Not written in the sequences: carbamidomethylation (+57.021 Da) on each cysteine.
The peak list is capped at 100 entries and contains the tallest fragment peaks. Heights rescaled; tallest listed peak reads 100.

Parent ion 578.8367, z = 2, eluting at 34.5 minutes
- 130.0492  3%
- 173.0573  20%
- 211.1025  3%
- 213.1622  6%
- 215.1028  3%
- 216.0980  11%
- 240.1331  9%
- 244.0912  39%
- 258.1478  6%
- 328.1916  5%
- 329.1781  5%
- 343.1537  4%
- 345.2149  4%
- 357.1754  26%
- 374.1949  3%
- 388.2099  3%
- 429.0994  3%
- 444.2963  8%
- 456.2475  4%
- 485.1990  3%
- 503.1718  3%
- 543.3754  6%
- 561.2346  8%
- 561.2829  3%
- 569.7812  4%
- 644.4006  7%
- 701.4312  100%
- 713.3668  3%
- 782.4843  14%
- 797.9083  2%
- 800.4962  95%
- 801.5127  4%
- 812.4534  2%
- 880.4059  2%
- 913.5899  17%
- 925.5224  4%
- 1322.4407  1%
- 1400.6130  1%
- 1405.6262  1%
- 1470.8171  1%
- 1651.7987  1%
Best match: DGAIVGTVVIGR (0.99)
PTMs: none; Mass error: -2.0 ppm; Intensity explained: 79%
Annotation:
| m/z | ion |
|---|---|
| 701.4312 | y7+ |
| 800.4962 | y8+ |
| 244.0912 | b3+ |
| 357.1754 | b4+ |
| 173.0573 | b2+ |
| 913.5899 | y9+ |
| 782.4843 | y8-H2O+ |
| 216.0980 | a3+ |
| 444.2963 | y4+ |
| 644.4006 | y6+ |
| 213.1622 | int. IV |
| 328.1916 | y3-NH3+ |
| 456.2475 | b5+ |
| 925.5224 | b10+ |
| 812.4534 | b9+ |

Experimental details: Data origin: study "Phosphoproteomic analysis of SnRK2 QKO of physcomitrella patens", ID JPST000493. Phosphopeptide analysis by LC-MS/MS on a TripleTOF 5600; identification with Mascot and label-free quantification with Skyline. Sample details: organism: Physcomitrella patens. Peptides were generated by digestion with trypsin. Measurements were performed with TripleTOF 5600 as the instrument.